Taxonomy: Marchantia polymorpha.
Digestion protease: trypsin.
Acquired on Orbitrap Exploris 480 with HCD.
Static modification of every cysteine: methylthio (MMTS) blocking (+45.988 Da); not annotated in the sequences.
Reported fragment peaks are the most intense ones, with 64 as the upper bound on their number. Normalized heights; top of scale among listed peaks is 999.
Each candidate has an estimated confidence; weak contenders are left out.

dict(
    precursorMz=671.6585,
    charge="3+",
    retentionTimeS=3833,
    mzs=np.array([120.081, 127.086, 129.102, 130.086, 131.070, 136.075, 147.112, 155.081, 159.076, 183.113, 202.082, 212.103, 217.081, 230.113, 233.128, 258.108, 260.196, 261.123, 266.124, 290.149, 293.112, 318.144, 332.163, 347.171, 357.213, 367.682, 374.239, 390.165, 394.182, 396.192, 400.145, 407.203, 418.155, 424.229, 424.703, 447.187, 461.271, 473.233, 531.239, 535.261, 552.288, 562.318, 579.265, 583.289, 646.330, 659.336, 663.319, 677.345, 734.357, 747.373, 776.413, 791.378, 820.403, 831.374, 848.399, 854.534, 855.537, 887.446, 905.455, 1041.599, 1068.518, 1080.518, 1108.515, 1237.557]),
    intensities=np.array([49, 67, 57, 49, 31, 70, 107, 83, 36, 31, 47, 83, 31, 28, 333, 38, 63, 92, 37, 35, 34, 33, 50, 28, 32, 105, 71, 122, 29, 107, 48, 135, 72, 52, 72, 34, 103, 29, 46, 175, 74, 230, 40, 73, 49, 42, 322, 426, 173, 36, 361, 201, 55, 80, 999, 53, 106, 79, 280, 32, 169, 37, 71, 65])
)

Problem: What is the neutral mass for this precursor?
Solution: 2011.954 Da, from (m/z − 1.00728) × 3.

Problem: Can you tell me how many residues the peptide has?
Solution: The peptide is 19 residues long.

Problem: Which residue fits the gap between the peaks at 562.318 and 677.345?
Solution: Between the peaks lies a gap of 115.027, matching aspartate (D), for which the residue mass is 115.027.

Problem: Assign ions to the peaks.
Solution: 127.086: internal GP-28 | 129.102: y(1)-18 | 130.086: y(1)-17 | 136.075: imm Y | 147.112: y(1) | 155.081: internal GP | 202.082: internal SN | 212.103: internal GGP | 217.081: internal DT | 233.128: internal PY-28 | 260.196: y(2) | 261.123: internal PY | 266.124: internal HQ | 293.112: internal YE | 318.144: internal GPY | 332.163: b(6)^2 | 357.213: y(3)-17 | 367.682: b(7)^2 | 374.239: y(3) | 390.165: internal PYE | 394.182: internal HQQ | 396.192: b(8)^2 | 407.203: b(4) | 418.155: internal DTSN | 424.703: b(9)^2 | 447.187: internal GPYE | 461.271: y(4) | 473.233: b(10)^2 | 535.261: b(5) | 562.318: y(5) | 583.289: y(10)^2 | 659.336: y(6)-18 | 663.319: b(6) | 677.345: y(6) | 734.357: b(7) | 776.413: y(7) | 791.378: b(8) | 820.403: a(9) | 831.374: b(9)-17 | 848.399: b(9) | 887.446: y(8)-18 | 905.455: y(8) | 1068.518: y(9) | 1080.518: a(11) | 1108.515: b(11) | 1237.557: b(12)

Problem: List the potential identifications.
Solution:
1) [+42.0106]-AGVHQQAGGPYEVDTSNIK	0.99

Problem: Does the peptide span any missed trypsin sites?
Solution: Zero.

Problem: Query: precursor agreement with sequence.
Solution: The calculated m/z is 671.6606, so the error is -3.1 ppm.

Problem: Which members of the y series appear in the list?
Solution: y1, y2, y3, y4, y5, y6, y7, y8, y9 and y10.